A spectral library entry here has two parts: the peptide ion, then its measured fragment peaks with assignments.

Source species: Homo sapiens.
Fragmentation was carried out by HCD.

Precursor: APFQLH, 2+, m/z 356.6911
110.0714 = 18% immonium H
120.0808 = 9% immonium F
141.1020 = 25% a2
156.0765 = 62% y1
165.1019 = 2%
169.0969 = 11% b2
214.1548 = 1% int(QL-CO)
217.1331 = 18% int(PF-CO)
223.1549 = 1%
224.1390 = 2%
242.1498 = 2% int(QL)
245.1280 = 9% int(PF)
251.1499 = 4% y2-H2O
259.1076 = 2%
269.1602 = 31% y2
272.6466 = 2% y4^2+
276.1337 = 17% int(FQ)
298.1707 = 5%
312.1686 = 2%
312.6611 = 2% y5-NH3^2+
321.1732 = 100% y5^2+
345.1929 = 1%
373.1862 = 26% int(PFQ)
379.2078 = 9% y3-H2O
380.1911 = 13% y3-NH3
389.2175 = 5% int(FQL)
397.2183 = 11% y3
408.1881 = 1%
444.2232 = 2% b4
458.2750 = 2%
486.2696 = 6% int(PFQL)
498.2820 = 2%
504.2781 = 1%
509.2498 = 3%
526.2773 = 2% y4-H2O
544.2867 = 55% y4
641.3392 = 9% y5
Reliability: firm, 99%

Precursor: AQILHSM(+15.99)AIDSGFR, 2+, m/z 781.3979
110.0662 = 1%
110.0724 = 21% immonium H
120.0453 = 1%
120.0818 = 9% immonium F
129.1028 = 2%
133.0616 = 1%
136.0875 = 2%
138.0557 = 1%
158.0932 = 3% y1-NH3
159.6090 = 1%
166.0506 = 8%
166.0626 = 1%
171.6203 = 1%
175.1204 = 11% y1
178.1353 = 1%
183.0779 = 24% b2-NH3
190.0982 = 2%
199.1822 = 2%
200.1045 = 81% b2
214.1557 = 1% int(QI-CO)
223.1568 = 3% int(LH-CO)
225.0995 = 10% int(HS)
234.1249 = 3%
242.1515 = 2% int(QI)
244.0944 = 2%
251.1520 = 15% int(LH)
268.1680 = 2%
285.2584 = 1%
286.4824 = 1%
287.3952 = 1%
292.1416 = 2%
296.1602 = 2% b3-NH3
305.1626 = 2% y2-NH3
313.1891 = 44% b3
320.1729 = 1%
322.1897 = 2% y2
323.1400 = 2%
354.2502 = 1%
355.2372 = 3% int(QIL)
362.1834 = 1% y3-NH3
364.2378 = 2% int(ILH)
379.2128 = 3% y3
381.2510 = 2%
398.2779 = 2% a4
405.2275 = 2%
409.2494 = 2% b4-NH3
426.2729 = 8% b4
448.2355 = 2% y4-H2O
449.2144 = 3% y4-NH3
466.2440 = 100% y4
535.3391 = 8% a5
563.3318 = 14% b5
568.7638 = 2% y10^2+
581.2695 = 10% y5
590.1769 = 2%
650.3680 = 6% b6
671.2869 = 2%
694.3557 = 6% y6
749.3969 = 3% p-CH4SO^2+
765.3958 = 15% y7
848.4288 = 21% y8-CH4SO
856.4381 = 2%
898.4447 = 2%
912.4274 = 3% y8
918.4635 = 2%
935.4644 = 57% y9-CH4SO
999.4620 = 18% y9
1032.5531 = 2% b10-CH4SO
1033.5576 = 3%
1054.5155 = 5%
1055.4983 = 6%
1072.5264 = 38% y10-CH4SO
1096.5626 = 2% b10
1136.5238 = 14% y10
1185.6180 = 14%
1186.6040 = 7%
1249.6100 = 5% y11
1299.7041 = 3%
1508.7853 = 2%
1602.2733 = 2%
Reliability: firm, 99%

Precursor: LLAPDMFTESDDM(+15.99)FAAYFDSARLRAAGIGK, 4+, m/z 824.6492
102.0553 = 4% immonium E
103.0546 = 3%
104.0533 = 11% immonium M
120.0809 = 57% immonium F
129.1023 = 5% y1-H2O
136.0757 = 7% immonium Y
141.1022 = 5% int(AP-CO)
147.1127 = 3% y1
169.0971 = 4% int(AP)
185.0920 = 6% int(PD-CO)
199.1804 = 71% a2
203.0660 = 3% int(SD)
203.1025 = 4% int(TE-CO)
204.1340 = 3% y2
213.0868 = 33% int(PD)
219.0797 = 3% int(DM-CO)
221.1281 = 3% int(FT-CO)
227.1752 = 100% b2
231.0975 = 7% int(TE)
231.1125 = 3% int(FT-H2O)
247.0744 = 3% int(DM)
249.1230 = 3% int(FT)
251.1209 = 4% int(MF-CO)
263.0693 = 3% int(DM(+15.99))
279.1160 = 3% int(MF)
284.1237 = 10% int(APD)
298.2121 = 21% b3
318.0928 = 5% int(SDD)
339.1659 = 2%
344.1270 = 19% int(PDM)
360.1216 = 5%
387.1693 = 3%
415.1643 = 5% int(APDM)
463.2001 = 7%
465.1278 = 2% int(SDDM(+15.99))
491.1956 = 9% int(PDMF)
534.2375 = 3%
550.3378 = 10% y11^2+
562.2334 = 4%
574.2326 = 4%
592.2439 = 4% int(PDMFT)
605.3284 = 3% y17^3+
605.6628 = 5% y17^3+ isotope
641.3322 = 3% b6
681.3851 = 6% y13^2+
703.2757 = 2%
721.2858 = 5% int(PDMFTE)
734.3468 = 3%
734.6000 = 4%
734.8411 = 4%
750.3482 = 6% y27^4+
750.5983 = 15% y27^4+ isotope
750.8486 = 14% y27^4+ 2nd isotope
752.6093 = 3%
760.0347 = 3% y21^3+
762.9167 = 15% y14^2+
768.1070 = 3% y28^4+
768.3574 = 8% y28^4+ isotope
768.6077 = 12% y28^4+ 2nd isotope
769.9058 = 4%
788.4032 = 2% b7
797.3781 = 3%
798.4360 = 34% y15^2+
833.9542 = 36% y16^2+
836.7327 = 5% y23^3+
885.7529 = 3% y24^3+
907.4885 = 28% y17^2+
929.7690 = 2%
949.5082 = 3%
973.0067 = 2%
978.7959 = 3%
979.1296 = 6%
981.0083 = 4% y18^2+
994.1235 = 3%
1000.1288 = 15% y27^3+
1018.4750 = 3%
1023.8071 = 6% y28^3+
1031.0234 = 4%
1038.3717 = 4%
1038.5219 = 4% y19^2+
1039.0211 = 5% y19^2+ isotope
1054.3671 = 5%
1088.5343 = 3%
1096.0323 = 4% y20^2+
1099.6683 = 3% y11
1107.5498 = 4% y21-CH4SO^2+
1109.4049 = 3%
1125.4032 = 3%
1131.5496 = 4%
1139.5497 = 10% y21^2+
1185.4087 = 3%
1195.5707 = 3%
1204.0710 = 6% y22^2+
1222.5967 = 4% y23-CH4SO^2+
1246.5928 = 3%
1254.5945 = 8% y23^2+
1320.6296 = 2%
1328.1304 = 4% y24^2+
1328.6294 = 7% y24^2+ isotope
1394.1501 = 3%
Reliability: firm, 99%

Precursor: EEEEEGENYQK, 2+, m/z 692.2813
102.0553 = 37% a1
110.0711 = 9%
112.0507 = 37%
113.8386 = 2%
121.9590 = 2%
129.0655 = 2%
129.1020 = 5% y1-H2O
130.0498 = 4%
130.0864 = 14% y1-NH3
133.0860 = 3%
136.0756 = 3% immonium Y
147.1128 = 30% y1
152.0564 = 11%
154.8924 = 2%
155.1268 = 3%
159.0953 = 3%
169.5851 = 2%
187.0709 = 6% int(EG)
195.0764 = 14%
213.0866 = 19%
231.0975 = 33% a2
241.0816 = 100% b2-H2O
257.1612 = 4% y2-H2O
258.1437 = 9% y2-NH3
259.0922 = 69% b2
267.1084 = 3%
275.1712 = 14% y2
316.1126 = 3% int(EEG)
318.1906 = 4%
319.1505 = 4%
337.1612 = 8%
342.1292 = 5%
352.1135 = 17%
360.1480 = 2%
370.1246 = 36% b3-H2O
382.2206 = 2%
388.1345 = 13% b3
402.1544 = 2%
406.1707 = 3% int(NYQ)
427.1435 = 2%
433.3515 = 2%
438.2329 = 11% y3
439.2437 = 3%
463.1454 = 5%
499.1640 = 12% b4-H2O
535.2466 = 3% y4-NH3
552.2765 = 26% y4
575.2099 = 4%
592.2785 = 29%
636.4020 = 4%
637.2787 = 2%
681.3141 = 5% y5
683.7716 = 5% p-NH3^2+
698.7339 = 3%
720.3286 = 4% y6-H2O
721.3109 = 5% y6-NH3
738.3393 = 65% y6
849.3668 = 12% y7-H2O
850.3542 = 9% y7-NH3
864.6627 = 3%
867.3831 = 48% y7
917.4385 = 3%
918.4545 = 3%
929.9126 = 3%
959.1216 = 3%
960.3834 = 3%
978.4111 = 5% y8-H2O
996.4286 = 29% y8
997.4186 = 14%
1046.4718 = 5%
1064.9716 = 3%
1108.4537 = 3%
1125.4677 = 30% y9
1152.0193 = 2%
1183.5422 = 5%
Reliability: firm, 99%

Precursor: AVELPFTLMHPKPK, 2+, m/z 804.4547
120.0813 = 1% immonium F
129.0663 = 1%
129.1025 = 6% y1-H2O
143.1183 = 45% a2
171.1132 = 68% b2
197.1287 = 2% int(TL-H2O)
201.1241 = 1% int(VE-CO)
215.1392 = 13% int(TL)
217.1348 = 10% int(PF-CO)
226.1555 = 12% y2-H2O
229.1186 = 5% int(VE)
235.1206 = 2% int(HP)
239.1762 = 1%
243.1345 = 5% int(EL)
244.1413 = 2%
244.1660 = 29% y2
245.1293 = 5% int(PF)
269.1083 = 1% int(MH)
272.1612 = 2% a3
284.1967 = 1%
300.1561 = 76% b3
328.1675 = 5% int(PFT-H2O)
338.2071 = 1%
342.2018 = 1% int(VEL)
345.2038 = 5%
346.1772 = 6% int(PFT)
363.2136 = 4% int(HPK)
370.1994 = 2%
372.2613 = 4% y3
385.2447 = 4% a4
413.2388 = 8% b4
414.2479 = 1%
441.2513 = 4%
459.2600 = 6% int(LPFT)
469.3150 = 23% y4
483.2392 = 2% int(TLMH)
494.2591 = 1% int(MHPK)
514.3087 = 1%
515.2961 = 1%
549.8063 = 1% y9^2+
572.2909 = 1%
588.3617 = 6%
589.3378 = 6%
590.3039 = 5% int(PFTLM)
598.2509 = 2%
598.3387 = 31% y10^2+
606.3740 = 10% y5
654.8794 = 6% y11^2+
655.2664 = 1%
699.3635 = 7%
709.3503 = 6%
719.4009 = 4% y12^2+
727.3619 = 23% int(PFTLMH)
737.4201 = 11% y6
738.4045 = 2%
824.4105 = 1%
840.4438 = 2%
850.5007 = 9% y7
851.4891 = 3%
855.4653 = 2%
898.4932 = 1%
951.5434 = 15% y8
952.5148 = 13%
953.5319 = 4%
1058.9634 = 1%
1067.5752 = 2%
1098.6124 = 12% y9
1139.5874 = 2% b10
1177.6605 = 5% y10-H2O
1183.9817 = 2%
1195.6685 = 100% y10
1308.7422 = 7% y11
1346.7212 = 6% b12-H2O
1347.2360 = 10%
1347.7201 = 8% b12-NH3
1432.9836 = 1%
1437.7915 = 6% y12
1438.8002 = 6% y12 isotope
Reliability: firm, 99%

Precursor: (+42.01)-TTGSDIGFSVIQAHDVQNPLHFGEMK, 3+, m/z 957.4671
120.0810 = 3% immonium F
129.1020 = 7% y1-H2O
136.0760 = 10%
147.1127 = 3% y1
159.0764 = 7% int(TG)
159.0900 = 3%
167.0815 = 3%
185.1646 = 3%
197.1290 = 3%
209.0920 = 15%
226.1200 = 3%
227.1028 = 22% b2-H2O
246.1098 = 5% int(TGS)
260.0881 = 3% int(GSD)
266.1135 = 8%
272.1727 = 9%
278.1538 = 10% y2
284.1247 = 28% b3-H2O
302.1352 = 18% b3
343.1248 = 19%
343.1602 = 4% int(DVQ)
353.1454 = 7%
361.1358 = 50% int(TGSD)
371.1570 = 2% b4-H2O
386.2143 = 2%
389.1684 = 13% b4
390.1668 = 5% y3-NH3
446.2271 = 11%
450.1617 = 13%
456.2089 = 6%
457.2541 = 3%
464.2183 = 10% y4
468.1738 = 49%
474.2212 = 12%
479.2130 = 3%
486.1840 = 44% b5-H2O
492.2329 = 4%
504.1952 = 36% b5
513.2340 = 6%
531.2428 = 6%
556.1920 = 5%
581.2602 = 5%
589.2822 = 4% a6
592.2964 = 2%
599.2676 = 9% b6-H2O
611.2863 = 16% y5
617.2794 = 17% b6
638.2722 = 3%
656.2933 = 5% b7-H2O
660.3002 = 3%
674.3020 = 16% b7
678.3115 = 3%
748.3436 = 11% y6
776.3768 = 3% y13^2+
776.8687 = 2%
787.4095 = 3%
795.4504 = 15%
811.8915 = 5% y14^2+
821.3655 = 5% b8
840.4383 = 2%
866.4828 = 6%
867.3881 = 21%
876.4180 = 9%
876.7646 = 5%
904.1085 = 3%
904.4517 = 6%
909.7823 = 6% y25^3+
910.4434 = 12%
932.4690 = 13% y16^2+
939.7857 = 6%
940.4587 = 3% y8-H2O
945.4554 = 3%
945.7827 = 6%
951.4584 = 3% p-H2O^3+
955.4633 = 5%
980.4699 = 2%
982.0021 = 7% y17^2+
982.4945 = 10%
989.4630 = 3% b10-H2O
1025.5144 = 23% y18^2+
1055.5195 = 5%
1072.5298 = 8% y9
1099.0518 = 19% y19^2+
1119.0454 = 8% y20-NH3^2+
1127.5587 = 100% y20^2+
1150.5901 = 2%
1183.5806 = 5%
1184.0969 = 13% y21^2+
1200.6008 = 5% y10
1203.5741 = 5%
1207.5770 = 2%
1241.6167 = 11% y22^2+
1285.1423 = 6% y23^2+
1286.1133 = 5%
1299.6509 = 7% y11
1313.6344 = 5% y24^2+
1314.1578 = 10%
1314.6409 = 10%
1414.6754 = 3% y12
1551.7455 = 3% y13
Reliability: firm, 99%